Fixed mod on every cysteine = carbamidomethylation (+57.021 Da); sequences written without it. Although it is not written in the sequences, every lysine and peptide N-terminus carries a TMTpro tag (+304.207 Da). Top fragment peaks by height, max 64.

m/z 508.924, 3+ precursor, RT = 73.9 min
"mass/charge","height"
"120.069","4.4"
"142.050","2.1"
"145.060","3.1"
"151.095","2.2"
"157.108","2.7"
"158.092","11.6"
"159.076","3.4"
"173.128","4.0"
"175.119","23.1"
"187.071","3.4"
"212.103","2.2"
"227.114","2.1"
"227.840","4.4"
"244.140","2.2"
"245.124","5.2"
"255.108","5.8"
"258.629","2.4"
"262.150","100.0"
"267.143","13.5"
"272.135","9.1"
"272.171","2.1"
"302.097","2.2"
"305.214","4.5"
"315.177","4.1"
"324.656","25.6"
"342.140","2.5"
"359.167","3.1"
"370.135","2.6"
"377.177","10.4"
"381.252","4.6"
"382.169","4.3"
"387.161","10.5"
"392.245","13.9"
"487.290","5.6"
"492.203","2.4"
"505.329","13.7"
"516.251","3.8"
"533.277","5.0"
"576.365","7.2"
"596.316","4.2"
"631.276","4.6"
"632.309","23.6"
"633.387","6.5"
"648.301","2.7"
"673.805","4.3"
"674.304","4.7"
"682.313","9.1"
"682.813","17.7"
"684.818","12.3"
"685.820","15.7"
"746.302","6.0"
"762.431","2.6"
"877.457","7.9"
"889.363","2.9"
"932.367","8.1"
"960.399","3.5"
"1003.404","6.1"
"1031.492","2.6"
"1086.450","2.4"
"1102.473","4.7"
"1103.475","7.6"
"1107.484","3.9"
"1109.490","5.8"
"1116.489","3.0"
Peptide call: SLAGEDDRDSR [near certain, 99%]
Modifications: only the fixed ones | Molecular formula: C54[13C]7H102N18[15N]2O25 | Calculated monoisotopic mass: 1523.7501 Da | Share of listed intensity explained: 69% | Organism: Homo sapiens
Peaks accounted for: y2 = 262.150, y5^2 = 324.656, b9^2 = 632.309, y1 = 175.119, b1 = 392.245, b2 = 505.329, y4^2 = 267.143, y1-NH3 = 158.092, int(DDR) = 387.161, y3 = 377.177, int(DR) = 272.135, y8-NH3 = 932.367, b6 = 877.457, b3 = 576.365, b4 = 633.387, y9-NH3 = 1003.404, y6-NH3 = 746.302, y2-NH3 = 245.124, y4 = 533.277, y5-NH3 = 631.276, intact tag = 305.214, y6^2 = 382.169, y4-NH3 = 516.251, int(GE-CO) = 159.076, int(GE) = 187.071, y3-H2O = 359.167, y10-NH3 = 1116.489, y1-H2O = 157.108, y5 = 648.301, b5 = 762.431, y4-NH3^2 = 258.629, y2-H2O = 244.140, int(GED) = 302.097

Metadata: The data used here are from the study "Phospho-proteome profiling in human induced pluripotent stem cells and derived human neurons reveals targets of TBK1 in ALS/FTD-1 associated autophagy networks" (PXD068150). The sample derives from Homo sapiens. Digest: trypsin. The data were collected using HCD fragmentation.